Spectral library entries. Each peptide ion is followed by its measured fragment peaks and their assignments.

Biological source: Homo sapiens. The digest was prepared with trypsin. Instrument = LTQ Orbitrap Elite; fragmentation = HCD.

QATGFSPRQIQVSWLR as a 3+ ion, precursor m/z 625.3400
123.5729|1521, 154.0971|3753, 155.0810|1919, 159.0918|1513 [Imm-W], 175.1176|1730 [y1],
183.0760|1617 [b2-NH3], 195.1227|1713, 229.1226|1756, 266.1118|1601, 561.3154|3338 [y4],
587.3412|5010, 587.6667|2171, 613.3308|1808, 613.9985|1994, 619.3368|5189 [p-H2O^3+],
619.6682|7599 [p-NH3^3+], 641.8726|2702 [y10^2+], 642.3712|2928 [y5-H2O], 660.3829|1880 [y5], 685.3849|4865 [y11^2+],
758.9153|2208 [y12^2+], 787.4305|7479 [y13^2+], 837.9563|10000 [y14^2+], 842.9877|2390
Posterior probability: 99%

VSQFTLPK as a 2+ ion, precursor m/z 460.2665
120.0806|3997 [Imm-F], 129.1021|4172 [y1-H2O], 130.0497|3098, 130.0860|1478 [y1-NH3], 136.0757|2269,
147.0762|4604, 147.1121|2969 [y1], 155.0811|778, 159.1125|2720 [a2], 175.1182|1105,
187.1076|1949 [b2], 216.0973|1572 [int SQ], 226.1182|2048, 234.1437|757, 244.1654|8105 [y2],
260.1971|2449, 355.1582|1227, 357.2485|1231 [y3], 358.2093|825 [y6-H2O^2+], 359.1710|769 [int QFT-H2O],
372.1853|1050, 377.1801|734 [int QFT], 401.2285|2617, 446.1996|1086, 458.2936|1213 [y4],
464.2119|1112 [int SQFT], 482.3069|1260, 520.3027|5366, 548.2977|10000, 559.2869|1116,
605.3698|2490 [y5], 606.3646|842, 643.2745|806, 716.3965|1156 [y6-NH3], 733.4247|1882 [y6],
745.4177|3152, 746.4076|922, 748.3833|779, 773.4106|2690 [b7], 820.4573|5342 [y7]
Posterior probability: 99%